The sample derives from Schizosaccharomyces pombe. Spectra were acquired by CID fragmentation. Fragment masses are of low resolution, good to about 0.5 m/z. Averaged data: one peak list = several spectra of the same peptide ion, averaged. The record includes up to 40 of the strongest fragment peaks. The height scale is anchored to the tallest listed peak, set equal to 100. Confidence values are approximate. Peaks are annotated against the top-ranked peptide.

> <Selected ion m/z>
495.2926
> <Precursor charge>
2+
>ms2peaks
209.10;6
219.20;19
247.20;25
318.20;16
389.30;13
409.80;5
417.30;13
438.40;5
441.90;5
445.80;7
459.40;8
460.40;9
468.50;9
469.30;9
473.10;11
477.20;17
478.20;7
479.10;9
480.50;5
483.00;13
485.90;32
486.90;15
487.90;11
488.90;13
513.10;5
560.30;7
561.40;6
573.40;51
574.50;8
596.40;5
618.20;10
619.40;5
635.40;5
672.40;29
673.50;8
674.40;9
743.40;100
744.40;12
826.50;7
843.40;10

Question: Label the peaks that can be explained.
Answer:
y5	573.40
y6	672.40
y7	743.40
y8²⁺	445.80
b2	247.20
b3	318.20
b4	417.30
b8	843.40
b8-NH3	826.50
a2	219.20
a4	389.30
precursor-H2O²⁺	485.90
y5 13C	574.50
y6 13C	673.50
y7 13C	744.40

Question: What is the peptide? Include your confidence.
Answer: VFAVANQIK (99%)

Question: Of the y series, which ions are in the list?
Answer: y5, y6, y7 and y8.

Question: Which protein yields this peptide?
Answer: ER membrane protein complex subunit 1 (emc1, O13981), residues 308 to 316.

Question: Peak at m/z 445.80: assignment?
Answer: The ion y8²⁺ accounts for m/z 445.80: the last 8 residues (FAVANQIK), charge 2+.

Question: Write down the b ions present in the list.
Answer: b2, b3, b4 and b8.